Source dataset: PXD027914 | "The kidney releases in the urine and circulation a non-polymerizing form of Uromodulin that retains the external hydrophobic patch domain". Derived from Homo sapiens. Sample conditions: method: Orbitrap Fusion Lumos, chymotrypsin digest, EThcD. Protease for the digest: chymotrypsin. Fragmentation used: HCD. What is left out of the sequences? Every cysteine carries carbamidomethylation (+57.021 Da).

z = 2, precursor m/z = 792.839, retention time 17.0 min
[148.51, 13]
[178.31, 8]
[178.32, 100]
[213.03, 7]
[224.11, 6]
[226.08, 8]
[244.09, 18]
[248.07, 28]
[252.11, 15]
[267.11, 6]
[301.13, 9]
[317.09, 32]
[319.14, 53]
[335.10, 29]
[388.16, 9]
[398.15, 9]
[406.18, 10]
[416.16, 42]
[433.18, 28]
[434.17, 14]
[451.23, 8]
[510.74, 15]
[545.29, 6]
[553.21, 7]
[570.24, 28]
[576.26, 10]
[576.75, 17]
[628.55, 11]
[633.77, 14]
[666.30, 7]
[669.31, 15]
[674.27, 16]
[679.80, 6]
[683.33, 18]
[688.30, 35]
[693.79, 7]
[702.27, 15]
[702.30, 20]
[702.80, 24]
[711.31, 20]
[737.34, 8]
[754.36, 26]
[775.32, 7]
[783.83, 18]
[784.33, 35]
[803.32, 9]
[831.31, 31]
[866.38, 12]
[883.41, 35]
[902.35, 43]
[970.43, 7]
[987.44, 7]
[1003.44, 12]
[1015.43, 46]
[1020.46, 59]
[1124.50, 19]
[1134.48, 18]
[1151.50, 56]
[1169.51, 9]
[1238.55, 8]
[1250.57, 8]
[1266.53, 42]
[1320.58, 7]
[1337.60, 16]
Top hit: SCSVMHEALHNHY, 99%
Formula: C66H97N21O21S2; Share of listed intensity explained: 77%; Backbone bonds with an ion: 11 of 12
Peak annotations: 319.14 y2, 433.18 y3, 570.24 y4, 683.33 y5, 754.36 y6, 883.41 y7, 1020.46 y8, 510.74 y8 2+, 1151.50 y9, 576.26 y9 2+, 1250.57 y10, 1337.60 y11, 669.31 y11 2+, 248.07 b2, 335.10 b3, 434.17 b4, 702.27 b6, 831.31 b7, 416.16 b7 2+, 902.35 b8, 1015.43 b9, 576.75 b10 2+, 1266.53 b11, 633.77 b11 2+, 702.30 b12 2+, 301.13 y2-H2O, 553.21 y4-NH3, 666.30 y5-NH3, 737.34 y6-NH3, 866.38 y7-NH3, 1003.44 y8-NH3, 1320.58 y11-NH3, 317.09 b3-H2O, 1134.48 b10-H2O, 693.79 b12-NH3 2+, 406.18 a4, 674.27 a6, 803.32 a7, 987.44 a9, 783.83 p-H2O 2+, 784.33 p-NH3 2+, 224.11 int. HN-CO, 252.11 int. HN, 267.11 int. HE, 398.15 int. MHE, 451.23 int. HEAL, 702.80 b12 2+ M+1